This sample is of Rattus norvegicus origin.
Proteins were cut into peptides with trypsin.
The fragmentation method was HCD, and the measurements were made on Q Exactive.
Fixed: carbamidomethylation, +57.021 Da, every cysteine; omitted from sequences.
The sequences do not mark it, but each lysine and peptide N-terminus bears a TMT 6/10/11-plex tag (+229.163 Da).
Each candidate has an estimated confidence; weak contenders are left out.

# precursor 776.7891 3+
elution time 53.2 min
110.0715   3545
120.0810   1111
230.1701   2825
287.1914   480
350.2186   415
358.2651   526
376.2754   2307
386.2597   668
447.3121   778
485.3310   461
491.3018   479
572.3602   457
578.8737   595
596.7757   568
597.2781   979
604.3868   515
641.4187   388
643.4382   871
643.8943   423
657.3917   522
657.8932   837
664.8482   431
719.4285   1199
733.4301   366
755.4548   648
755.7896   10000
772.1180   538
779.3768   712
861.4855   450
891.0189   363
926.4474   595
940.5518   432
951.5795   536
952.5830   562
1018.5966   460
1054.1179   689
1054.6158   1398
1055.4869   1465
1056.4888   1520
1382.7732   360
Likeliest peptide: GVVSFPIRVEPGM(ox)APVAK (confidence 99%)
Modifications: oxidation on M13; Molecular formula: C101[13C]8H180N24[15N]2O27S; Explained intensity: 36%; Bond coverage: 9 of 17; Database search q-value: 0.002; Order taken from the database: P6-E10, P11-A14, P15-V16
Marked peaks: 376.2754 (y1), 447.3121 (y2), 643.4382 (y4), 287.1914 (b1), 386.2597 (b2), 485.3310 (b3), 572.3602 (b4), 719.4285 (b5), 657.3917 (b10++), 951.5795 (y8-CH4SO), 1382.7732 (y11-NH3), 358.2651 (a2), 755.4548 (precursor-CH4SO+++), 120.0810 (imm F), 230.1701 (tag ion), 657.8932 (b10++ M+1), 952.5830 (y8-CH4SO M+1)